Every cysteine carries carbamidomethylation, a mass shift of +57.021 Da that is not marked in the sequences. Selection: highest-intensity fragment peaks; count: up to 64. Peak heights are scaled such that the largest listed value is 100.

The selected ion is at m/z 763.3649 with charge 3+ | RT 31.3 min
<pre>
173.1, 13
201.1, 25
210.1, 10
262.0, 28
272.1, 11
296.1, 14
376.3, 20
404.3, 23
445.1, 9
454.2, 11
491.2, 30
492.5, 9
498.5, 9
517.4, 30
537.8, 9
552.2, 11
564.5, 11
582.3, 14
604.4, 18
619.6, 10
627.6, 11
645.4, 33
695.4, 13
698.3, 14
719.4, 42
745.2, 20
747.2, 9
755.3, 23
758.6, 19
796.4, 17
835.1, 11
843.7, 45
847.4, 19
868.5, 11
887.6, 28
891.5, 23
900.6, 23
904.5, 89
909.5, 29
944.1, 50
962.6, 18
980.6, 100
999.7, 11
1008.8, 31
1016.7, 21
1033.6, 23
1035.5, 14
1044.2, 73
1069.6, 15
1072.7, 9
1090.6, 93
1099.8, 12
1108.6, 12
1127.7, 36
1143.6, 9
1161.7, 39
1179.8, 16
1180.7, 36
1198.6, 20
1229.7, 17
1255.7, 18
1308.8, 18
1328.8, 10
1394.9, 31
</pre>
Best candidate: GASDNHITIAFAGEGQDIDTGAK
ID confidence: very high
Other possibilities: -
Elemental formula: C96H150N28O37
Mass error: +0.5 ppm
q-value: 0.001
Stretches of unproven order: G1-N5, T20-K23
Explained peaks: 376.3 = y4 | 491.2 = y5 | 604.4 = y6 | 719.4 = y7 | 847.4 = y8 | 904.5 = y9 | 1033.6 = y10 | 517.4 = y10++ | 1090.6 = y11 | 1161.7 = y12 | 1308.8 = y13 | 747.2 = y15++ | 445.1 = b5 | 582.3 = b6 | 695.4 = b7 | 796.4 = b8 | 909.5 = b9 | 980.6 = b10 | 1127.7 = b11 | 564.5 = b11++ | 1198.6 = b12 | 1255.7 = b13 | 1143.6 = y12-H2O | 891.5 = b9-H2O | 962.6 = b10-H2O

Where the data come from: Recorded for this sample: run type: fraction series; organism: Candidatus Nanohaloarchaeum antarcticus with Halorubrum lacusprofundi (enrichment co-culture); material: cells (whole cell protein extract); extract: SDS-PAGE gel slice, in-gel trypsin digest; fraction: gel slice above 315 kDa. The enzyme used for digestion was trypsin. What were the spectra measured on? Orbitrap Fusion Lumos. Fragments were measured at unit resolution, so match them within 0.5 m/z.